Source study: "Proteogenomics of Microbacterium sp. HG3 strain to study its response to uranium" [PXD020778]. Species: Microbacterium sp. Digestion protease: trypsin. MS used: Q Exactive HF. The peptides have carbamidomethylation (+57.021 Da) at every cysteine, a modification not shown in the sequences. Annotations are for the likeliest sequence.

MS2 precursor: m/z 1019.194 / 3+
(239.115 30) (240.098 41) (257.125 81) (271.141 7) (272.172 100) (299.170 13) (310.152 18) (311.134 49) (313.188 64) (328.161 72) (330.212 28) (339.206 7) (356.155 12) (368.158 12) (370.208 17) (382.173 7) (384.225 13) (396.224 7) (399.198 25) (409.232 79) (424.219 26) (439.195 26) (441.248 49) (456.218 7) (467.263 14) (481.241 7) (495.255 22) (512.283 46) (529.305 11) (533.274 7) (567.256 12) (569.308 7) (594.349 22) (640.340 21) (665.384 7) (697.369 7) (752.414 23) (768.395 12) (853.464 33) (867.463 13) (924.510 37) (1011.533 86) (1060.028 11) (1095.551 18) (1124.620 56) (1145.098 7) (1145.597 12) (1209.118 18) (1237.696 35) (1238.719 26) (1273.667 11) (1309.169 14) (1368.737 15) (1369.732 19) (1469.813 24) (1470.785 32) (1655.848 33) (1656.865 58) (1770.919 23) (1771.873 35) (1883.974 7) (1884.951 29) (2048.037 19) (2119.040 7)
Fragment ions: [(272.172, "y(2)"), (409.232, "y(3)"), (594.349, "y(5)"), (665.384, "y(6)"), (752.414, "y(7)"), (853.464, "y(8)"), (924.510, "y(9)"), (1011.533, "y(10)"), (1124.620, "y(11)"), (1237.696, "y(12)"), (1368.737, "y(13)"), (1469.813, "y(14)"), (1655.848, "y(16)"), (1883.974, "y(18)"), (313.188, "b(3)"), (441.248, "b(4)"), (512.283, "b(5)"), (640.340, "b(6)"), (697.369, "b(7)"), (768.395, "b(8)"), (867.463, "b(9)"), (424.219, "b(4)-NH3"), (495.255, "b(5)-NH3"), (257.125, "internal QQ"), (299.170, "internal GAVA"), (328.161, "internal AQQ"), (399.198, "internal AQQA"), (456.218, "internal QQAQ"), (1369.732, "y(13) isotope"), (1656.865, "y(16) isotope")]
Proposed sequence: LAQQAQGAVAAYLDGETMLLSATSAGKHPR
How sure: firm, 99%
Modified residues: none | Molecular formula: C131H215N39O43S | Theoretical neutral mass: 3054.5557 Da | From protein: Polyribonucleotide nucleotidyltransferase (pnp, A0AAJ5SH08) | Location: 30-59 | Stretches of unproven order: L1-Q3, A10-Y12, L13-D14, G15-E16, G26-K27, P29-R30